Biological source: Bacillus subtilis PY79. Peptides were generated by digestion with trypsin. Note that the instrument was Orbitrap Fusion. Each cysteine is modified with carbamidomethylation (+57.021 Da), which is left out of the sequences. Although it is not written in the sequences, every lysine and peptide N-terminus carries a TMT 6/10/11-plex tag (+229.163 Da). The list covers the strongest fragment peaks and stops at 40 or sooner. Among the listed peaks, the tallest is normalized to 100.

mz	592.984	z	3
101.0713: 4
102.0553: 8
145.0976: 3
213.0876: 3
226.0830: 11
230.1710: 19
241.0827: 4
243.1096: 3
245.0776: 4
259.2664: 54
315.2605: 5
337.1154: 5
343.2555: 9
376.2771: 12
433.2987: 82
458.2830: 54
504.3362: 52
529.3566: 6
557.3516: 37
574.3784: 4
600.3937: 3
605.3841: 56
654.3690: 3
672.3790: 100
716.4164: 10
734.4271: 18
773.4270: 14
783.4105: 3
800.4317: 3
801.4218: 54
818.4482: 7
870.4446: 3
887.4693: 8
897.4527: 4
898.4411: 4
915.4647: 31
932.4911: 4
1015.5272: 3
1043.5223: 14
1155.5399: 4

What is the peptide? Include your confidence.
IDVDENQETAGK [high, 99%]

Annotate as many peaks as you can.
672.3790 [b(4)], 433.2987 [y(2)], 605.3841 [y(4)], 801.4218 [b(5)], 458.2830 [b(2)], 504.3362 [y(3)], 557.3516 [b(3)], 915.4647 [b(6)], 230.1710 [tag ion], 734.4271 [y(5)], 773.4270 [a(5)], 1043.5223 [b(7)], 376.2771 [y(1)], 716.4164 [y(5)-H2O], 343.2555 [b(1)], 887.4693 [a(6)], 102.0553 [immonium E], 529.3566 [a(3)], 315.2605 [a(1)], 245.0776 [int. DE], 1155.5399 [b(8)-NH3], 897.4527 [b(6)-H2O], 101.0713 [immonium Q], 898.4411 [b(6)-NH3], 243.1096 [int. NQ], 654.3690 [b(4)-H2O], 1015.5272 [a(7)], 783.4105 [b(5)-H2O]

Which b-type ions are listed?
b1, b2, b3, b4, b5, b6 and b7.

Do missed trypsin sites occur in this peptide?
Count: 0.

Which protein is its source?
Thioredoxin (trxA, P14949), residues 55 to 66.

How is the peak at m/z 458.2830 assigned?
m/z 458.2830, ion b(2), the first 2 residues (ID), charge 1+.